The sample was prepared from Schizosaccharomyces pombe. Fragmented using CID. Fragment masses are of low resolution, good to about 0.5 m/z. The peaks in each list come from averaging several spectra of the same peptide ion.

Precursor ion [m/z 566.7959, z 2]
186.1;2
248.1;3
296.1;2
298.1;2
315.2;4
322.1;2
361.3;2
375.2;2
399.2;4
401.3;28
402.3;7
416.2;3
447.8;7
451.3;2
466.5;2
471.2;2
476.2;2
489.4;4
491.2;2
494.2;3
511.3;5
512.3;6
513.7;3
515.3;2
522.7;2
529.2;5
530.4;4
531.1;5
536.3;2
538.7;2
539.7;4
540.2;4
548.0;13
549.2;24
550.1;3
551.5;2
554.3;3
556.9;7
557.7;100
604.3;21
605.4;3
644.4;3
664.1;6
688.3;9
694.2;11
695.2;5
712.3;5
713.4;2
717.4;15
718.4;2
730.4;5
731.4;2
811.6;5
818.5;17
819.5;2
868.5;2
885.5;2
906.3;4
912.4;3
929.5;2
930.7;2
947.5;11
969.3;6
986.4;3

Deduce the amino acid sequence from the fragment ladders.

The uncharged mass of the precursor at m/z 566.7959 (2+) is 1131.577 Da.

y ladder, starting at 19.018 for water plus a proton, read from the C-terminus:
y2 248.1: +229.1 = a gap, perhaps D + N, or K/Q + T
y4 489.4: +241.3 = a gap, perhaps K/Q + L/I
y5 604.3: +114.9 = D
y6 717.4: +113.1 = L/I
y7 818.5: +101.1 = T
y8 947.5: +129.0 = E
The last y ion falls 185.1 short of MH+, which corresponds to a gap, perhaps A + N, or G + K/Q

b ions read from the N-terminal end; the starting point is a proton (1.007):
b2 186.1: +185.1 = a gap, perhaps A + N, or G + K/Q
b3 315.2: +129.1 = E
b4 416.2: +101.0 = T
b5 529.2: +113.0 = L/I
b6 644.4: +115.2 = D
b? 986.4: +342.0 = a gap, perhaps R + W
Remaining mass between the last b ion and MH+ - H2O: 128.2 = K/Q

b 986.4 plus y 248.1 differs from the neutral mass plus two protons by 100.9 = T

Putting the steps together: (185.1 Da)ETLD(241.3 Da)T(K/Q). This is not a full sequence. Any L could be I.

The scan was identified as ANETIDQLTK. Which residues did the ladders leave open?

Gap 185.1 -> AN (185.080)
Gap 241.3 -> QL (241.143)
The whole peptide comes to 1131.577 Da, against 1131.577 measured.

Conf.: 0.99
Interpreted peaks:
557.7	parent-H2O(2+)
604.3	y5
818.5	y7
717.4	y6
947.5	y8
512.3	b5-NH3
529.2	b5
511.3	b5-H2O
399.2	b4-NH3
315.2	b3
489.4	y4
248.1	y2
986.4	b9
416.2	b4
644.4	b6
605.4	y5 M+1
186.1	b2
819.5	y7 M+1
298.1	b3-NH3
718.4	y6 M+1